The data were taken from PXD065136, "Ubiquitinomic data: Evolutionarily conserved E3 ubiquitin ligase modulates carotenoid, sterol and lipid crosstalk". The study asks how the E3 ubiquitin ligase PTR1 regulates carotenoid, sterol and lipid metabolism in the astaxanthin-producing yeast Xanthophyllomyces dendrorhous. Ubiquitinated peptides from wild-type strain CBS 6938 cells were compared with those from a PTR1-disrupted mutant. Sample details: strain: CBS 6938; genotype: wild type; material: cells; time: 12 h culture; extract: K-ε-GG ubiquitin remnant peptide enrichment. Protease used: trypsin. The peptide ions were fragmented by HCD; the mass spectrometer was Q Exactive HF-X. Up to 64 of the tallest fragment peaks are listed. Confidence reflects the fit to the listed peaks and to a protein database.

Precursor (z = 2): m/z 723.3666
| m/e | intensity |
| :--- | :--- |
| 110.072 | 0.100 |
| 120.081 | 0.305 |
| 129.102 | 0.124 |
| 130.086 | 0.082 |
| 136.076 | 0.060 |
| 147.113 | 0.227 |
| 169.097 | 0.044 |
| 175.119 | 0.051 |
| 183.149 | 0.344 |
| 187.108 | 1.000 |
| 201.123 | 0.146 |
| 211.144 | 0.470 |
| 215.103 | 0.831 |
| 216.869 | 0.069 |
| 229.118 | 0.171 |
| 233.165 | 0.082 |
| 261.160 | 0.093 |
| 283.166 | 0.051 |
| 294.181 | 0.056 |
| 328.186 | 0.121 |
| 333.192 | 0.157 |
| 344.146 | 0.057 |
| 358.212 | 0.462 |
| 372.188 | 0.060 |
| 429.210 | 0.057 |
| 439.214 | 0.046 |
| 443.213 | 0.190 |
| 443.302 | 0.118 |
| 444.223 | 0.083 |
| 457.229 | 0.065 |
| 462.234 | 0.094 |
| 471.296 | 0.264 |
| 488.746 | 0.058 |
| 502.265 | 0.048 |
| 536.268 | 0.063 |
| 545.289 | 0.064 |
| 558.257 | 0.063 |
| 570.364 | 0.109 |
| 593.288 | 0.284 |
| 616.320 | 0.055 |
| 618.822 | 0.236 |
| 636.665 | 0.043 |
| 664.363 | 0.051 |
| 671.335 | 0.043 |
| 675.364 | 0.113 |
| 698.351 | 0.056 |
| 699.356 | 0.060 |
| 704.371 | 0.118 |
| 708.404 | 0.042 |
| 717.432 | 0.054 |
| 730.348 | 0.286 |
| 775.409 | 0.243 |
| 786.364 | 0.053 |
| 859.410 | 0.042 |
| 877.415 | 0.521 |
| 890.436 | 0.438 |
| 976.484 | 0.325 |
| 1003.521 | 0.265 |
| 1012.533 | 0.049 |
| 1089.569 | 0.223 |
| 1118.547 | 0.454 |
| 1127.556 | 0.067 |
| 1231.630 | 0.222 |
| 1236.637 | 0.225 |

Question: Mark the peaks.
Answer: [(147.11, "y1 +K"), (333.19, "y2 +W"), (462.23, "y3 +E"), (704.37, "y4 +K[+114.0429]"), (775.41, "y5 +A"), (890.44, "y6 +D"), (1003.52, "y7 +L"), (502.27, "y7²⁺"), (1118.55, "y8 +D"), (1231.63, "y9 +L"), (616.32, "y9²⁺"), (215.10, "b2 +DV"), (328.19, "b3 +L"), (443.21, "b4 +D"), (129.10, "y1-H2O"), (130.09, "y1-NH3"), (444.22, "y3-H2O"), (187.11, "a2"), (201.12, "internal-LD-CO"), (229.12, "internal-LD"), (344.15, "internal-DLD"), (372.19, "internal-K[+114.0429]E"), (429.21, "internal-DAK[+114.0429]"), (457.23, "internal-LDLD")]

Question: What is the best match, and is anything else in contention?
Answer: DVLDLDAK[+114.0429]EWK
Estimated confidence: 99%

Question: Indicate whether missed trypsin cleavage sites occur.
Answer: Missed cleavages: none.

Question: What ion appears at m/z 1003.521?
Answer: m/z 1003.521 represents y7, namely the last 7 residues (LDAKEWK), charge 1+.